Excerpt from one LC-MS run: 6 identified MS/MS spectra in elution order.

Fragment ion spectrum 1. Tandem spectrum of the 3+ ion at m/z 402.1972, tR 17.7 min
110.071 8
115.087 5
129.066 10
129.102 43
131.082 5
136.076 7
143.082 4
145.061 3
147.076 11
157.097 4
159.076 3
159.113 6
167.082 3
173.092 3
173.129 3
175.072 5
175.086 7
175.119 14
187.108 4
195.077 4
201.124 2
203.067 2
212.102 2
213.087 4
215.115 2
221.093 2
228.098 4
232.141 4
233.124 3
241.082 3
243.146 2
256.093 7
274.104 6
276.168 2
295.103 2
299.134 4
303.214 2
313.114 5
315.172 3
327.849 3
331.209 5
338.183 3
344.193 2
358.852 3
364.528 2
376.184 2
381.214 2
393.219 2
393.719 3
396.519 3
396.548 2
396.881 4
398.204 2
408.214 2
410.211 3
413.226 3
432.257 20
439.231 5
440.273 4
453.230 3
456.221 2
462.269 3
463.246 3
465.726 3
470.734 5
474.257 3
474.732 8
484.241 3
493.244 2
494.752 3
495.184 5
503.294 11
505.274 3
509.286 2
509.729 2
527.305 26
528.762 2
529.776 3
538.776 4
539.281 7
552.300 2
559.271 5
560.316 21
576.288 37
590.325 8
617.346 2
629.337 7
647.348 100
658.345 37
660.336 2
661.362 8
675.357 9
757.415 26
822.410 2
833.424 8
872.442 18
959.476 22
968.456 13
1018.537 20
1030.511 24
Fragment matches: 110.071 (imm H), 147.076 (a2), 175.072 (b2), 175.119 (y1), 228.098 (b3-H2O), 256.093 (internal ASD-H2O), 274.104 (internal ASD), 303.214 (y2), 396.519 (precursor-NH3³⁺), 440.273 (y3), 527.305 (y4), 559.271 (y10²⁺), 658.345 (y5), 757.415 (y6), 872.442 (y7), 959.476 (y8), 1030.511 (y9)
Proposed peptide: SSASDVMSHKR - firm
Elemental formula: C47H81N17O18S | Mass error: +2.6 ppm | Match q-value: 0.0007 | Taxon: Homo sapiens | Order not fixed by the main ion series: none

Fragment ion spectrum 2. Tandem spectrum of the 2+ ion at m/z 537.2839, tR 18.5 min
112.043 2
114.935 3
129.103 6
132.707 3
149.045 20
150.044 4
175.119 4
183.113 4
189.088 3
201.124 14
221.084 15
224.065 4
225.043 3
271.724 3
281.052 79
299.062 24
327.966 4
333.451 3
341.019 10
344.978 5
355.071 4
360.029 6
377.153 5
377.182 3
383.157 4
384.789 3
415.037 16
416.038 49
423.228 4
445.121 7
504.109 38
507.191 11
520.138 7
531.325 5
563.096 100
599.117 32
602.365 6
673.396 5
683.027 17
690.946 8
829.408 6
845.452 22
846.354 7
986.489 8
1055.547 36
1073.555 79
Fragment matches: 175.119 (y1), 201.124 (a2), 383.157 (b4-H2O), 423.228 (y8²⁺), 531.325 (y4), 602.365 (y5), 673.396 (y6), 845.452 (y8), 1073.555 (precursor)
Proposed peptide: EVGDAAEVKR - good
Elemental formula: C44H76N14O17 | Mass error: +1.8 ppm | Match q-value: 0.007 | Taxon: Homo sapiens | Order not fixed by the main ion series: E1-V2, G3-D4, E7-K9

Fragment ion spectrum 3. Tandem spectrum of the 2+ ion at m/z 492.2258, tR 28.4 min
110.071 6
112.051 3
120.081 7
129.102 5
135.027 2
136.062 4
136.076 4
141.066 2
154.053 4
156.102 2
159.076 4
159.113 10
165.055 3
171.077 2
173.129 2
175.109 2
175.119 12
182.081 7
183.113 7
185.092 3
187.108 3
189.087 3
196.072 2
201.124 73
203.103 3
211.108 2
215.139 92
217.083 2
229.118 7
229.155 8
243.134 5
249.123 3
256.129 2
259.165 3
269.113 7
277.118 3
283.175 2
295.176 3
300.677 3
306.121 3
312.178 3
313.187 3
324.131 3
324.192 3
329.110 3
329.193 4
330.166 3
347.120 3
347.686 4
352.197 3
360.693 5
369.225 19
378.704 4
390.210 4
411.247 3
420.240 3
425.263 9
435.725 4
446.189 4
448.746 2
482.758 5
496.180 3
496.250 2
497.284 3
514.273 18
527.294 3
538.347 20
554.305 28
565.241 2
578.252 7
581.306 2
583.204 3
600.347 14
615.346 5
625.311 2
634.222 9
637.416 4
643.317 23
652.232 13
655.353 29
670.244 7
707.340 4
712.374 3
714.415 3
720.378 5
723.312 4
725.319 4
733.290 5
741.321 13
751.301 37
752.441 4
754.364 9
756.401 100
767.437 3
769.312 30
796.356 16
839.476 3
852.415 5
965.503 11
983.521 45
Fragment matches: 110.071 (imm H), 159.076 (a2), 215.139 (y2), 306.121 (b3-H2O), 324.131 (b3), 496.180 (b5), 652.232 (b7-H2O), 670.244 (b7), 741.321 (a8), 751.301 (b8-H2O), 769.312 (b8)
Proposed peptide: GEHGDSSVPV - firm
Elemental formula: C40H62N12O17 | Mass error: +1.5 ppm | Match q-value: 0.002 | Order not fixed by the main ion series: G1-H3, G4-D5, P9-V10
Likely also present: GSSDVIIHR [z=2] - 175.119 (y1), 312.178 (y2), 347.120 (b4), 425.263 (y3), 446.189 (b5), 538.347 (y4), 637.416 (y5), 752.441 (y6), 839.476 (y7)

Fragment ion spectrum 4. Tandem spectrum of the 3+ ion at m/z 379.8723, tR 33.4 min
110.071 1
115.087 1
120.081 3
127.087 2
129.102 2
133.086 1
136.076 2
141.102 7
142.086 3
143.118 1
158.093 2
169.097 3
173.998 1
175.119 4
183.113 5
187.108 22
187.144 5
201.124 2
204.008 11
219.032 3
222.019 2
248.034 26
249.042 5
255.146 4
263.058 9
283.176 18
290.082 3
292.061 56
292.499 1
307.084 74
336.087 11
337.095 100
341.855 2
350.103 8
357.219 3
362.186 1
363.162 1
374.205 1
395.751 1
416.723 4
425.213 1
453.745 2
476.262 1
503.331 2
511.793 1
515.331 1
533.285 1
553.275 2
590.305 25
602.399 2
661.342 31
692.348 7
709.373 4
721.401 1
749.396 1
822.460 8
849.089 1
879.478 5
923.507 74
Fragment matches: 136.076 (imm Y), 158.093 (y1-NH3), 175.119 (y1), 187.108 (a2), 425.213 (y3), 453.745 (y7-NH3²⁺), 511.793 (y8²⁺), 553.275 (y4), 692.348 (y5-NH3), 709.373 (y5), 822.460 (y6), 923.507 (y7)
Proposed peptide: DVTIRQSYR - firm
Elemental formula: C48H80N16O16 | Mass error: +1.1 ppm | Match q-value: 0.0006 | Taxon: Homo sapiens | Order not fixed by the main ion series: S7-Y8

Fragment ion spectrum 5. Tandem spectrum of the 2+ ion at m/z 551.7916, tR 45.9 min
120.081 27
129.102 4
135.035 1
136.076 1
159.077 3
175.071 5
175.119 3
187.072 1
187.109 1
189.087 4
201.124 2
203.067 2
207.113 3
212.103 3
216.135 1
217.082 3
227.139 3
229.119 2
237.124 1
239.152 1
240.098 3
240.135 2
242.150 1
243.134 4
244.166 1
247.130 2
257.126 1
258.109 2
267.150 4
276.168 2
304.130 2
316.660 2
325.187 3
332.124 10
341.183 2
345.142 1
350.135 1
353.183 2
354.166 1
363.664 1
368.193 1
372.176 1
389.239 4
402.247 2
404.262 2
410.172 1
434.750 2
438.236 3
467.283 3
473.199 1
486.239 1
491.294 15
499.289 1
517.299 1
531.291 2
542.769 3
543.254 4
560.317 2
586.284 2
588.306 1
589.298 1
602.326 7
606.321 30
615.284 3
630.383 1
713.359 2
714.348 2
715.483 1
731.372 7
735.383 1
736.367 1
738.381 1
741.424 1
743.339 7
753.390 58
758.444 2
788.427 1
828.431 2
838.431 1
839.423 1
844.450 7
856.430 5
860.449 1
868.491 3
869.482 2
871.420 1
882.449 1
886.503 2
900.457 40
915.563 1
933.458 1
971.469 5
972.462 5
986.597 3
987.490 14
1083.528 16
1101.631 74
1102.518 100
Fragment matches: 189.087 (a2), 217.082 (b2), 243.134 (y2-H2O), 345.142 (b3), 389.239 (y3), 434.750 (y7-H2O²⁺), 473.199 (b4), 486.239 (b8²⁺), 499.289 (y4-H2O), 517.299 (y4), 586.284 (b5), 630.383 (y5), 714.348 (b6), 741.424 (y6-NH3), 758.444 (y6), 868.491 (y7-H2O), 869.482 (y7-NH3), 886.503 (y7), 971.469 (b8)
Proposed peptide: SEQQLQKEL - good
Elemental formula: C46H79N13O18 | Mass error: +1.9 ppm | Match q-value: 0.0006 | Taxon: Homo sapiens | Order not fixed by the main ion series: S1-E2, K7-E8
Likely also present: DSFFDSKTR [z=2] - 175.119 (y1), 203.067 (b2), 276.168 (y2), 350.135 (b3), 404.262 (y3), 491.294 (y4), 606.321 (y5), 753.390 (y6), 900.457 (y7), 987.490 (y8)

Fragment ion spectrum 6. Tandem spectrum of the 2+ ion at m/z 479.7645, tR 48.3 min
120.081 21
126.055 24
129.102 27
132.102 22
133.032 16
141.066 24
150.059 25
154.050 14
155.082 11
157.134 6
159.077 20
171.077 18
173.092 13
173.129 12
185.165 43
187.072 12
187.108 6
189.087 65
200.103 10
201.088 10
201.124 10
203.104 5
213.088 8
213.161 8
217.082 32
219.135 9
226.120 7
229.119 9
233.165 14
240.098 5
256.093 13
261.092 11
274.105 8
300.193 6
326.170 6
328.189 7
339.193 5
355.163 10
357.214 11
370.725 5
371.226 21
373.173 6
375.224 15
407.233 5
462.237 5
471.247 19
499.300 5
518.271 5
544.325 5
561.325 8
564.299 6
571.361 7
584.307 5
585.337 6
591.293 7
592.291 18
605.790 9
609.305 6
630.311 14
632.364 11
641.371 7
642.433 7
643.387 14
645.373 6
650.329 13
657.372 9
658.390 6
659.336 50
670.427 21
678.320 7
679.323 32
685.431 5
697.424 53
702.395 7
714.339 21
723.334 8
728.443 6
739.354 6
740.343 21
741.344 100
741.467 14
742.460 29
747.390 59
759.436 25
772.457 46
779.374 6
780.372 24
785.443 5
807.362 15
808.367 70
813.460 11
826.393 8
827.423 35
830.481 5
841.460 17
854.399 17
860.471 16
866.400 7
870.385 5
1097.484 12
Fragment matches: 132.102 (y1), 159.077 (a2), 187.072 (b2), 256.093 (b3-H2O), 274.105 (b3), 300.193 (y3), 357.214 (y4), 471.247 (precursor-NH3²⁺), 584.307 (b6-H2O), 659.336 (b7), 685.431 (y7), 772.457 (y8), 827.423 (b9)
Proposed peptide: GESKSLGPAL - firm
Elemental formula: C41H71N11O15 | Mass error: +1.4 ppm | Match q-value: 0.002 | Taxon: Homo sapiens | Order not fixed by the main ion series: G1-E2, K4-L6, P8-A9

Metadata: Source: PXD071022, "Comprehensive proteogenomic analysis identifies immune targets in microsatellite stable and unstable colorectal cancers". Taxon: Homo sapiens. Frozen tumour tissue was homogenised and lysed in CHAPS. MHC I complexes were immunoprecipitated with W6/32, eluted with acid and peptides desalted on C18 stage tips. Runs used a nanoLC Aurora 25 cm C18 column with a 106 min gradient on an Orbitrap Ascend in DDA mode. Sample conditions: material: primary tumor tissue (colon); clinical group: colorectal adenocarcinoma; extract: HLA class I peptides (W6/32 immunoprecipitation). Sample preparation did not include digestion with a protease. MS used: Orbitrap Ascend.